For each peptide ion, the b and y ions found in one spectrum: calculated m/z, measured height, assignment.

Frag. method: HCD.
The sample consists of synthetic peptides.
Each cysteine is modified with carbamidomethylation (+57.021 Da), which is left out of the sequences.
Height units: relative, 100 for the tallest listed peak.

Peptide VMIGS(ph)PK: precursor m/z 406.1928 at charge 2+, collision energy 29
147.113, 33.0 [y1]
231.116, 30.0 [b2]
244.166, 77.0 [y2]
468.185, 23.0 [y4]
581.269, 100.0 [y5]
712.310, 67.0 [y6]

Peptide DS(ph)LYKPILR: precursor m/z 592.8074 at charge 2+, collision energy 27
175.119, 15.0 [y1]
283.033, 1.0 [b2]
288.203, 2.0 [y2]
313.721, 3.0 [y5^2]
395.253, 7.0 [y6^2]
396.117, 4.0 [b3]
401.287, 1.0 [y3]
451.795, 13.0 [y7^2]
498.340, 100.0 [y4]
559.180, 2.0 [b4]
626.435, 42.0 [y5]
789.498, 43.0 [y6]

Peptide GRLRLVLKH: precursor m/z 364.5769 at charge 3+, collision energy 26
156.077, 41.0 [y1]
242.161, 2.0 [b4^2]
348.237, 1.0 [b6^2]
404.779, 3.0 [b7^2]
439.800, 1.0 [y7^2]
468.827, 100.0 [b8^2]

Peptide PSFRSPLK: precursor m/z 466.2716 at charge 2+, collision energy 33
147.113, 64.0 [y1]
185.092, 14.0 [b2]
244.634, 3.0 [b4^2]
260.197, 8.0 [y2]
288.150, 19.0 [b5^2]
336.677, 21.0 [b6^2]
357.250, 7.0 [y3]
374.229, 2.0 [y6^2]
393.219, 6.0 [b7^2]
417.745, 7.0 [y7^2]
444.282, 7.0 [y4]
488.262, 13.0 [b4]
575.294, 22.0 [b5]
600.383, 6.0 [y5]
672.346, 5.0 [b6]
747.451, 32.0 [y6]
785.430, 55.0 [b7]
834.483, 100.0 [y7]

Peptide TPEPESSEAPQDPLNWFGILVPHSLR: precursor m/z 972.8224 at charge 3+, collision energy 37
175.119, 10.0 [y1]
199.108, 16.0 [b2]
288.203, 3.0 [y2]
305.177, 6.0 [y5^2]
328.150, 12.0 [b3]
375.235, 8.0 [y3]
512.294, 6.0 [y4]
554.246, 6.0 [b5]
609.347, 100.0 [y5]
641.278, 5.0 [b6]
708.415, 29.0 [y6]
728.310, 5.0 [b7]
821.499, 40.0 [y7]
857.352, 12.0 [b8]
928.389, 39.0 [b9]
934.583, 11.0 [y8]
991.605, 78.0 [y9]
1138.673, 49.0 [y10]
1153.501, 5.0 [b11]
1268.528, 18.0 [b12]
1324.752, 15.0 [y11]
1438.795, 11.0 [y12]
1648.932, 4.0 [y14]

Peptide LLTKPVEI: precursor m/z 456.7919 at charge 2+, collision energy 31
132.102, 31.0 [y1]
227.175, 22.0 [b2]
261.145, 12.0 [y2]
328.223, 3.0 [b3]
360.213, 3.0 [y3]
457.266, 100.0 [y4]
585.361, 10.0 [y5]
652.439, 9.0 [b6]
686.408, 50.0 [y6]
781.482, 17.0 [b7]
799.492, 22.0 [y7]

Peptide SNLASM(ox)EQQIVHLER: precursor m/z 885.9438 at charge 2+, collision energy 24
175.119, 28.0 [y1]
202.082, 36.0 [b2]
304.162, 37.0 [y2]
315.166, 52.0 [b3]
386.203, 21.0 [b4]
417.246, 46.0 [y3]
473.235, 8.0 [b5]
554.305, 100.0 [y4]
620.271, 6.0 [b6]
649.830, 8.0 [y10^2]
653.373, 67.0 [y5]
693.346, 35.0 [y11^2]
728.864, 46.0 [y12^2]
749.313, 10.0 [b7]
766.457, 26.0 [y6]
785.406, 43.0 [y13^2]
894.516, 28.0 [y7]
1005.431, 14.0 [b9]
1022.574, 30.0 [y8]
1118.515, 16.0 [b10]
1151.617, 26.0 [y9]
1217.583, 18.0 [b11]
1298.652, 17.0 [y10]
1354.642, 18.0 [b12]
1385.684, 45.0 [y11]
1456.721, 12.0 [y12]
1467.726, 11.0 [b13]
1596.769, 8.0 [b14]